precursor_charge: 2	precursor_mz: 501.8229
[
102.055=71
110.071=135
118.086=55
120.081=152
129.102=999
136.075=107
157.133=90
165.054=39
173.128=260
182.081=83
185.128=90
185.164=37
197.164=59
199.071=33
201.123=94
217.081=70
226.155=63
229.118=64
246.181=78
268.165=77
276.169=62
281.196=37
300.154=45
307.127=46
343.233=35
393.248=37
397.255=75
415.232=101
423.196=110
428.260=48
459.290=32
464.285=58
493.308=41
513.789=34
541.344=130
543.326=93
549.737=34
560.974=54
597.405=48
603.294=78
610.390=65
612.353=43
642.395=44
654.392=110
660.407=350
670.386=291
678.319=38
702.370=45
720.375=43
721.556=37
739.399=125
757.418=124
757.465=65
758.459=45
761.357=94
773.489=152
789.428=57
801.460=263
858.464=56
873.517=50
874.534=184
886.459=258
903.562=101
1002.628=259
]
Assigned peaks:
- y1, 118.086
- y2, 246.181
- y3, 393.248
- y4, 464.285
- y6, 660.407
- y7, 773.489
- y8, 874.534
- b3, 343.233
- b6, 610.390
- b7, 757.465
- precursor-NH3 2+, 493.308
- precursor, 1002.628
- F immonium, 120.081
Peptide matches:
1) KTLPVAFKV [99%]
Mods: none | Chemical formula: C49H83N11O11 | Calculated mass: 1001.6274 Da | Error: +3.9 ppm | Intensity explained: 23% | Cleavages seen: 7 of 8 | Neutral mass: 1001.631 Da

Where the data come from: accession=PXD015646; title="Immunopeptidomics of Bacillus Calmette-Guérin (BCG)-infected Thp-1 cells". The sample: organism: Homo sapiens infected with Mycobacterium bovis BCG; strain: THP-1; material: macrophage-like cells (PMA-differentiated); treatment: infection with BCG-GFP; extract: HLA class I-bound peptides (W6/32 immunoprecipitation); fraction: pooled even HPLC fractions. No protease was added before measurement. Instrument for these spectra: Orbitrap Fusion Lumos.